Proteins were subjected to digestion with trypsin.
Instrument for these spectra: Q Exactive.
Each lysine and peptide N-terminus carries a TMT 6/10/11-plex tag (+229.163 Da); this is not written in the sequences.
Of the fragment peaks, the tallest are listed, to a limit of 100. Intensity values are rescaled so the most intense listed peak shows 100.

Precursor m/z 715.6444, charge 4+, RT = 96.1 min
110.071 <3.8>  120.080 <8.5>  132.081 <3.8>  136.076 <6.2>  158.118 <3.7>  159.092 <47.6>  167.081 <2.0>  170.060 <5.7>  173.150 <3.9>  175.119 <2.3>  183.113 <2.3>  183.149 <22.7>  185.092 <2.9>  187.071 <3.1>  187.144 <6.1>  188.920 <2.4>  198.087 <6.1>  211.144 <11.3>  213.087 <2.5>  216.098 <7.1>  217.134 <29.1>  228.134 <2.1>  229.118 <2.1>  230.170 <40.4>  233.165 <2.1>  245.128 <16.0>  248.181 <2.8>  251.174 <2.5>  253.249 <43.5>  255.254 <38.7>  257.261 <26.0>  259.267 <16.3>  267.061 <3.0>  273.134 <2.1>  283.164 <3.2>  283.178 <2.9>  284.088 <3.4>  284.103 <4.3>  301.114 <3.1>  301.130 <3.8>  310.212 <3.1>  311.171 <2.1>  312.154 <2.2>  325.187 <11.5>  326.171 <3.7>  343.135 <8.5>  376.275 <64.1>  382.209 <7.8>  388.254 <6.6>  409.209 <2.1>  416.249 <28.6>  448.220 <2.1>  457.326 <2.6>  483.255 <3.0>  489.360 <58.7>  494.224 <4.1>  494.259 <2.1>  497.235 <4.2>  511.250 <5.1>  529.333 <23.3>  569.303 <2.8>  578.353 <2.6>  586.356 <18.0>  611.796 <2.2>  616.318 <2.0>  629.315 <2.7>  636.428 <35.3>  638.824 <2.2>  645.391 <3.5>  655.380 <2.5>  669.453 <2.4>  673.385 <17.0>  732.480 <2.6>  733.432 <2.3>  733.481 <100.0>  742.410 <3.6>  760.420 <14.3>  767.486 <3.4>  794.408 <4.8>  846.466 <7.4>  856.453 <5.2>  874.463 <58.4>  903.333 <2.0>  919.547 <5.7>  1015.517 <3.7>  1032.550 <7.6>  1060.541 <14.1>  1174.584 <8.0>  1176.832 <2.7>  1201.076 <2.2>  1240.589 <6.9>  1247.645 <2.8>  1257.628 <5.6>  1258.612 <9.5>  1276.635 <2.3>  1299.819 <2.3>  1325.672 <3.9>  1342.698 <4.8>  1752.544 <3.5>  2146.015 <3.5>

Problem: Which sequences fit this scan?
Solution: WIGSSNWNTILDPLNGEPFIK
Confidence: near certain

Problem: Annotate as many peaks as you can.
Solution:
  120.080 F immonium
  159.092 W immonium
  183.149 PL-CO internal
  185.092 DP-CO internal
  187.071 GE internal
  198.087 NT-H2O internal
  211.144 PL internal
  213.087 DP internal
  216.098 NT internal
  217.134 PF-CO internal
  228.134 LN internal
  229.118 LD internal
  230.170 intact tag
  245.128 PF internal
  273.134 NW-CO internal
  301.114 NGE internal
  301.130 NW internal
  325.187 PLN internal
  326.171 LDP internal
  376.275 y1
  382.209 PLNG internal
  388.254 a1
  416.249 b1
  489.360 y2
  511.250 PLNGE internal
  529.333 b2
  569.303 y18⁴⁺
  586.356 b3
  636.428 y3
  645.391 a4
  655.380 b4-H2O
  673.385 b4
  733.481 y4
  742.410 b5-H2O
  760.420 b5
  846.466 a6
  856.453 b6-H2O
  874.463 b6
  919.547 y6
  1032.550 a7
  1060.541 b7
  1174.584 b8
  1257.628 b9-H2O
  1258.612 b9-NH3